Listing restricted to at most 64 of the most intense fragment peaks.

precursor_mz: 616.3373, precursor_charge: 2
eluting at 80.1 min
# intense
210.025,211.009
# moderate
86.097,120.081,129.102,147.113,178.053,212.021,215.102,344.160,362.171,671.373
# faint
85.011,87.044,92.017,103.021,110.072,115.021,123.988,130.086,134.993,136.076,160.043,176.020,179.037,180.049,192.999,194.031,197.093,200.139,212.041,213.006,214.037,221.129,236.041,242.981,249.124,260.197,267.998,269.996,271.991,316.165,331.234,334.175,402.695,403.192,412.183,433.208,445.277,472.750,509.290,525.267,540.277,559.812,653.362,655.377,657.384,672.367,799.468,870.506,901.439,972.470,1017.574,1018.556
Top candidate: (ac)-ATFAKPENALK - 99%
Precursor mass error: -0.6 ppm
Intensity explained: 37%
Backbone bonds with an ion: 9 of 10
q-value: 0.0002
Precursor neutral mass: 1230.660 Da
Order taken from the database: P6-E7
Peak labels:
ion	m/z
y1-H2O	129.102
Imm-F	120.081
y6	671.373
y1	147.113
b3	362.171
Imm-L/I	86.097
b3-H2O	344.160
b2	215.102
y8	870.506
y7	799.468
y1-NH3	130.086
PENA internal	412.183
y10^2	559.812
y2	260.197
b4	433.208
y9	1017.574
a3	334.175
y9^2	509.290
y4	445.277
PENAL internal	525.267
b8	901.439
b2-H2O	197.093
b9	972.470
y6-H2O	653.362
y3	331.234

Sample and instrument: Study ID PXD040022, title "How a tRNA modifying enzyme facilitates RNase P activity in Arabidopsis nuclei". The origin of the sample is Nicotiana benthamiana. The study examines protein partners of Arabidopsis nuclear RNase P and RNase Z, focusing on the tRNA methyltransferase TRM1A. Tagged Arabidopsis TRM1A (CFP-HA) was transiently expressed in Nicotiana benthamiana leaves, alone or together with FLAG-tagged nuclear RNase Z (TRZ3), and co-purifying proteins were identified by immunoprecipitation and mass spectrometry in triplicate. Sample conditions: material: leaves; extract: immunoprecipitation. For digestion, trypsin was used. Measurements were performed with Q Exactive as the instrument.